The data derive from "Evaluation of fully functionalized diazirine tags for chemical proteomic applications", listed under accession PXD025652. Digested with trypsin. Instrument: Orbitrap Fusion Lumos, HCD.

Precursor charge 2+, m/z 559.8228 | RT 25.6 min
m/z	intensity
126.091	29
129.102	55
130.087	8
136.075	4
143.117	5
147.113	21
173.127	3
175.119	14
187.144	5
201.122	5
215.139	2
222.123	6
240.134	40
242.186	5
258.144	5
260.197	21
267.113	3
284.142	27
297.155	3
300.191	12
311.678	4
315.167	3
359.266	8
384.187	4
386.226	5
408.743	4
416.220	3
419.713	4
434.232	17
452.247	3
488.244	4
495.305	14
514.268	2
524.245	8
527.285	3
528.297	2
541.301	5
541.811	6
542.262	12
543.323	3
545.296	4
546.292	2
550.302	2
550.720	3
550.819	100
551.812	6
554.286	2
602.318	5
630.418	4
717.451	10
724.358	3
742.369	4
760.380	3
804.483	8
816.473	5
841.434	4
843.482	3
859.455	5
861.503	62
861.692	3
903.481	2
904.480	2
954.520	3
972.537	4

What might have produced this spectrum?
EKGSSASLVLK
Assignment confidence: 0.99

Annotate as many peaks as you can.
147.11 y1, 260.20 y2, 359.27 y3, 630.42 y6, 717.45 y7, 804.48 y8, 861.50 y9, 495.31 y10²⁺, 258.14 b2, 315.17 b3, 760.38 b8, 859.46 b9, 972.54 b10, 129.10 y1-H2O, 130.09 y1-NH3, 242.19 y2-H2O, 240.13 b2-H2O, 297.16 b3-H2O, 384.19 b4-H2O, 542.26 b6-H2O, 742.37 b8-H2O, 841.43 b9-H2O, 954.52 b10-H2O, 550.82 precursor-H2O²⁺, 173.13 internal SL-CO, 201.12 internal SL, 300.19 internal SLV